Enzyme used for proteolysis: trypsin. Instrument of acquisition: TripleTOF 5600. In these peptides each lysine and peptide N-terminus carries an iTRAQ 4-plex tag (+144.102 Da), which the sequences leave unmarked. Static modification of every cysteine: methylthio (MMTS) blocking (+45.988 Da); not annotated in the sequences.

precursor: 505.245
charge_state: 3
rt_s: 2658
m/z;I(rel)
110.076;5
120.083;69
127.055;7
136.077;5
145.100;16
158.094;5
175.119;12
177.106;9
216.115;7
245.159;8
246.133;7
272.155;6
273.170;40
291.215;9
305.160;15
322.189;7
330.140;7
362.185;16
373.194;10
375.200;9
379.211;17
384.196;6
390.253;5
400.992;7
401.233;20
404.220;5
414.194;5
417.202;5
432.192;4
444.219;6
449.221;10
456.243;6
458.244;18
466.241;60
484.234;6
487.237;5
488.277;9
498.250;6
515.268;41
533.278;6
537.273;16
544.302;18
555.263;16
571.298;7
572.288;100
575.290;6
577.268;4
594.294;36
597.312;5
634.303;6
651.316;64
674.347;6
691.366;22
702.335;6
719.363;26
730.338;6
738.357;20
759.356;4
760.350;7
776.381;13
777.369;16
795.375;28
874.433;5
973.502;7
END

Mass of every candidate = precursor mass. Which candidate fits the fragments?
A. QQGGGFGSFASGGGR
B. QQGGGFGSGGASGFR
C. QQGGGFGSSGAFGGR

Select B (QQGGGFGSGGASGFR).

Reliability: secure, 99%
Marked peaks: 120.083: imm. F | 158.094: y(1)-NH3 | 175.119: y(1) | 273.170: b(1) | 305.160: y(2)-NH3 | 322.189: y(2) | 362.185: y(3)-NH3 | 379.211: y(3) | 384.196: b(2)-NH3 | 401.233: b(2) | 449.221: y(4)-NH3 | 458.244: b(3) | 466.241: y(4) | 498.250: b(4)-NH3 | 515.268: b(4) | 537.273: y(5) | 555.263: b(5)-NH3 | 572.288: b(5) | 577.268: y(6)-NH3 | 594.294: y(6) | 634.303: y(7)-NH3 | 651.316: y(7) | 691.366: a(6) | 702.335: b(6)-NH3 | 719.363: b(6) | 738.357: y(8) | 759.356: b(7)-NH3 | 776.381: b(7) | 777.369: y(9)-H2O | 795.375: y(9)